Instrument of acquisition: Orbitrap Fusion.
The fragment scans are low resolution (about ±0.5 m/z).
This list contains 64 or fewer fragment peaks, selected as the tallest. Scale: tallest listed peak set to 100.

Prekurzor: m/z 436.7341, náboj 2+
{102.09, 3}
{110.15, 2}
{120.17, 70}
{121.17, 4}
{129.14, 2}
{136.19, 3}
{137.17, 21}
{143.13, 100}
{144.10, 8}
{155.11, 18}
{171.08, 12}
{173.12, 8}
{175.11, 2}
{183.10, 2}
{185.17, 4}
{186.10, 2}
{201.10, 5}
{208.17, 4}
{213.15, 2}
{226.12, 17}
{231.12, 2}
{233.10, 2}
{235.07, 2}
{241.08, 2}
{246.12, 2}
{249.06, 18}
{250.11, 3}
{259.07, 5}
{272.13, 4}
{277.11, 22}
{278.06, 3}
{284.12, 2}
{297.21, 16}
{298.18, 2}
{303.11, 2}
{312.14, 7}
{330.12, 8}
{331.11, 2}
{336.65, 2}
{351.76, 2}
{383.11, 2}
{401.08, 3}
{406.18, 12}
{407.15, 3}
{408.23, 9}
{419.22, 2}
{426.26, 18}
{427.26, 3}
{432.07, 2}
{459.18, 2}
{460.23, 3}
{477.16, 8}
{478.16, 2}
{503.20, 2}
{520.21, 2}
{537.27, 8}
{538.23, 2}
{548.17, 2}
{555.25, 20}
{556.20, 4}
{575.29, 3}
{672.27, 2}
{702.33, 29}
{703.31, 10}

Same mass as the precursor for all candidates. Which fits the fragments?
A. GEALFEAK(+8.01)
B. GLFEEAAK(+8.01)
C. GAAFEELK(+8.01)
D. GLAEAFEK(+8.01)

Pick B, GLFEEAAK(+8.01). How many b and y ions does each candidate match? 3 for A, 11 for B, 3 for C and 6 for D.

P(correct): 99%
Peak annotations: 120.17 [imm. F]; 137.17 [y1-H2O]; 143.13 [a2]; 155.11 [y1]; 171.08 [b2]; 208.17 [y2-H2O]; 226.12 [y2]; 297.21 [y3]; 351.76 [y6++]; 408.23 [y4-H2O or y7++]; 426.26 [y4]; 427.26 [y4 M+1]; 537.27 [y5-H2O]; 555.25 [y5]; 556.20 [y5 M+1]; 702.33 [y6]; 703.31 [y6 M+1]